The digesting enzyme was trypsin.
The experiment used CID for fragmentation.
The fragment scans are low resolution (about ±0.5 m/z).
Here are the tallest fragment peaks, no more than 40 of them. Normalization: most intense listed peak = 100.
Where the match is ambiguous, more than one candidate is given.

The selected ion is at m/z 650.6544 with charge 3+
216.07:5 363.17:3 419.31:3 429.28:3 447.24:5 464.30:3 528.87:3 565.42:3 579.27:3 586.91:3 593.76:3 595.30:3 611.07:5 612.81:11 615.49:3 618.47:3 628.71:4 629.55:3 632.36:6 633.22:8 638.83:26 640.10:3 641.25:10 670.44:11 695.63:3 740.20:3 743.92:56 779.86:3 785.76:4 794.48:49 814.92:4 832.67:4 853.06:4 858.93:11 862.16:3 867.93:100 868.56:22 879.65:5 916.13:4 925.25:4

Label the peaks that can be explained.
612.81: y11++ | 670.44: y12++ | 743.92: y13++ | 794.48: y14++ | 867.93: y15++ | 216.07: b2 | 363.17: b3 | 464.30: b4 | 858.93: y15-H2O++

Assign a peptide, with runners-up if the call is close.
TNFTFDGAHSSLEFQIK[Label:13C(6)15N(2)] 99%

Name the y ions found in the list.
y11, y12, y13, y14 and y15.